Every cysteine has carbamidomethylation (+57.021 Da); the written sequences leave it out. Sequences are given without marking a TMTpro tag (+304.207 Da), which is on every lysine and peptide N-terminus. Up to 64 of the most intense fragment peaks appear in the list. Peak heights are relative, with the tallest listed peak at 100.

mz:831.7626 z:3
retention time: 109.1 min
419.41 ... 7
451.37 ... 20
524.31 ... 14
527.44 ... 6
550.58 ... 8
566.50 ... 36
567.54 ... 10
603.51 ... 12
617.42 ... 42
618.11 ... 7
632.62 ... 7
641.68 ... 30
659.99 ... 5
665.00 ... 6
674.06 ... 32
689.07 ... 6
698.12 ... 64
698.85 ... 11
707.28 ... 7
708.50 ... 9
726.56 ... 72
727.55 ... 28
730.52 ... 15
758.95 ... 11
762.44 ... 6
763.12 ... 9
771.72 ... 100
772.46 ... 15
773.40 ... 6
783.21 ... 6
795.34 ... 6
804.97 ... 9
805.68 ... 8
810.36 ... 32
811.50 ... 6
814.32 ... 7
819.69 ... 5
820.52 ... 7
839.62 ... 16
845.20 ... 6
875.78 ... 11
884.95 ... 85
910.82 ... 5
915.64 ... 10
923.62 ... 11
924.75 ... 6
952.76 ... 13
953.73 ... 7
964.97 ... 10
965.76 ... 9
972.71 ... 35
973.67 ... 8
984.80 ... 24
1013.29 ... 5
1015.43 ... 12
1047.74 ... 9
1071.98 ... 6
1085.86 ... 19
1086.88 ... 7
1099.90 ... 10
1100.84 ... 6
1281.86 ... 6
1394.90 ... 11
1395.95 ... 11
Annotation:
  451.37 y1
  566.50 y2
  726.56 y3
  839.62 y4
  952.76 y5
  1099.90 y6
  550.58 y6^2+
  419.41 b1
  810.36 b5
  923.62 b6
  1281.86 b10
  641.68 b10^2+
  1394.90 b11
  698.12 b11^2+
  771.72 b12^2+
  884.95 b14^2+
  708.50 y3-H2O
  689.07 b11-H2O^2+
  875.78 b14-H2O^2+
  1013.29 b16-H2O^2+
  567.54 y2 M+1
  727.55 y3 M+1
  811.50 b5 M+1
  924.75 b6 M+1
  953.73 y5 M+1
  1100.84 y6 M+1
  1395.95 b11 M+1
Candidate: NSGSCLGGDEIFLLCDK
Confidence: confident
Close rivals: none
PTMs: only the fixed ones
Elemental formula: C94[13C]14H175N23[15N]4O35S2
Calculated monoisotopic mass: 2492.2536 Da
Precursor error: +4.9 ppm
Intensity explained: 60%
Bonds covered: 10 of 16
Measured neutral mass: 2492.266 Da

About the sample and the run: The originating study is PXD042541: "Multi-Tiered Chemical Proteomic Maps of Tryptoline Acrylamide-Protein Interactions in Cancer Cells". Source organism: Homo sapiens. Recorded for this sample: strain: Ramos; material: cells. The digestion used trypsin. Peptides were fragmented with CID. Fragment m/z values are accurate only to about 0.5.